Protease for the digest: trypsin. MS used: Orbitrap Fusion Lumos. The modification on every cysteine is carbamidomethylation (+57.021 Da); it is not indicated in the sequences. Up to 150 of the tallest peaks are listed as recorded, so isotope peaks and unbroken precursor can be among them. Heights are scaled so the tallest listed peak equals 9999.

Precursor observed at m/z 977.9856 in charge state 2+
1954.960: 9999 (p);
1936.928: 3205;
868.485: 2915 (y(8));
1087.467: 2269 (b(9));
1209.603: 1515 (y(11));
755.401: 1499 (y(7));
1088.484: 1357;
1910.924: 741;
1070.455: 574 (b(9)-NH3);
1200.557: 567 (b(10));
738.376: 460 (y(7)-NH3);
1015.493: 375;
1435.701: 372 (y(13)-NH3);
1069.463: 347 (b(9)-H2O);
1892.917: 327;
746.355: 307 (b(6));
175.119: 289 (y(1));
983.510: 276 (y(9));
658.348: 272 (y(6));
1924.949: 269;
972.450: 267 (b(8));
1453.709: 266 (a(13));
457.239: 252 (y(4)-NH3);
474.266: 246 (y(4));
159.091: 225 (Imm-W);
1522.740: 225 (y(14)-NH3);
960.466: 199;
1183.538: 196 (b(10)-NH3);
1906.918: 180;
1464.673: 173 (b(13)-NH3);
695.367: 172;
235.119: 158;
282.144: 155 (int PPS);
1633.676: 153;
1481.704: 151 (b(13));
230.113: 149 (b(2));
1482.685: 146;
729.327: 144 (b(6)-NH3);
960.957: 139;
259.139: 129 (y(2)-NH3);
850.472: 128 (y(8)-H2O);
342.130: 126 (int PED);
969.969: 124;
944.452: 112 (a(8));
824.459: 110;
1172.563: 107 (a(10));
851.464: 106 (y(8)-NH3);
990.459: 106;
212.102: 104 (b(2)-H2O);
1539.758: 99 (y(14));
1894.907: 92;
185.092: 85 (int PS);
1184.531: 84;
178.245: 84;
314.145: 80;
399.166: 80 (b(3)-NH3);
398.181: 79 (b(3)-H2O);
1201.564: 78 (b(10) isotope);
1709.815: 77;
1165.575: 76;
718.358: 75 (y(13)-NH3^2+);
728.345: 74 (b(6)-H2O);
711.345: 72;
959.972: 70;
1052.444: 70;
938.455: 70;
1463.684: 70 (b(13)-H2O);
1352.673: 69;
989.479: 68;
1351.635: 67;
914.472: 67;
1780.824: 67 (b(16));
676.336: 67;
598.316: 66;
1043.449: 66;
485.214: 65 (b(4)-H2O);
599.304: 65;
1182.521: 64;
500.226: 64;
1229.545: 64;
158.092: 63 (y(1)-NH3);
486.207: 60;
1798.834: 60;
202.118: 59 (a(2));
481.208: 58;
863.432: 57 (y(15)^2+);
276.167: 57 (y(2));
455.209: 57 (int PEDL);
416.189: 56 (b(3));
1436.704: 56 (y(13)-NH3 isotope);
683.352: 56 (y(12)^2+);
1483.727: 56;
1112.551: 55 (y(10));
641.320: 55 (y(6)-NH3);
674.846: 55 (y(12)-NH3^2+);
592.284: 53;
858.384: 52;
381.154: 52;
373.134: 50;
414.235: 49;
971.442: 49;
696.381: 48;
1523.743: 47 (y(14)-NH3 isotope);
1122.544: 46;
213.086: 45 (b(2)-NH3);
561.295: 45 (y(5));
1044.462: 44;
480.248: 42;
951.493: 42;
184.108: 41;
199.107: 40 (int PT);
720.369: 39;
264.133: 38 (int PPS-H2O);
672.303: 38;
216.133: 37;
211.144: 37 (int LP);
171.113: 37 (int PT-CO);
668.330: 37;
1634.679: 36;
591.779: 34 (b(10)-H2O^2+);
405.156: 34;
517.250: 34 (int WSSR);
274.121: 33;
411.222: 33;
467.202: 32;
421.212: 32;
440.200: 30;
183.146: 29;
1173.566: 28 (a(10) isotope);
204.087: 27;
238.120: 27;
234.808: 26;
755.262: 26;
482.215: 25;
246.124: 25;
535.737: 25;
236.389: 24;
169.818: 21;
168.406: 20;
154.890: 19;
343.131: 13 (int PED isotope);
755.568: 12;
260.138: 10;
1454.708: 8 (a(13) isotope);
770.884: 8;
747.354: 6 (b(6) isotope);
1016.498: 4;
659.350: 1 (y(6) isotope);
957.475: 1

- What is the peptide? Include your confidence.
  QTWSSRPEDLPPSPTTR
Estimated probability: 99%

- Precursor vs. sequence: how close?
  The expected m/z is 977.9845, making the error +1.1 ppm.

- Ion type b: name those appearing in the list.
  b2, b3, b6, b8, b9, b10, b13 and b16.

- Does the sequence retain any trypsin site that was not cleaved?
  There are none.

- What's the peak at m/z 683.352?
  mz=683.352; ion=y(12)^2+; description=the last 12 residues (RPEDLPPSPTTR), charge 2+